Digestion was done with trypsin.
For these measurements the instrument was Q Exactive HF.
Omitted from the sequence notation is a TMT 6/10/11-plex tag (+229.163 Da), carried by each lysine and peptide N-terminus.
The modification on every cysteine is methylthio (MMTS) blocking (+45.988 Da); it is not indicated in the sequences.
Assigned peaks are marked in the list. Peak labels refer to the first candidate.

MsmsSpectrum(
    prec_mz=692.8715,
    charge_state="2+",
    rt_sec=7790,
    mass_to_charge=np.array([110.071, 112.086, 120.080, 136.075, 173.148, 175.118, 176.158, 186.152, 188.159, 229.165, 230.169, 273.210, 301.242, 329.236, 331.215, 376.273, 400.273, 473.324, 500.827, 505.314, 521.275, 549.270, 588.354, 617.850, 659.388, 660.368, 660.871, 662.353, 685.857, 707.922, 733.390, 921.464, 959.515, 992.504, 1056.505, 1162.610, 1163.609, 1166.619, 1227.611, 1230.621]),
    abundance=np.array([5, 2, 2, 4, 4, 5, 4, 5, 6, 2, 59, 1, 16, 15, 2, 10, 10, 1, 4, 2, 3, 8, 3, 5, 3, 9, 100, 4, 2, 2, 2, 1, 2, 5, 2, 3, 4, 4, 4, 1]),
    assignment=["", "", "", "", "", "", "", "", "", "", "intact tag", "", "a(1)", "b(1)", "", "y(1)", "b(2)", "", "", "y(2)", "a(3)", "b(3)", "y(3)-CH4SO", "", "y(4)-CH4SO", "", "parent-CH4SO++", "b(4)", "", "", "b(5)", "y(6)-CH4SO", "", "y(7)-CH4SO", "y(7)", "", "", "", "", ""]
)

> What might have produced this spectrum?
#1 VACIAM[+15.9949]EK (very high)

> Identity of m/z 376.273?
m/z 376.273 is due to y(1), that is, the last residue (K), charge 1+.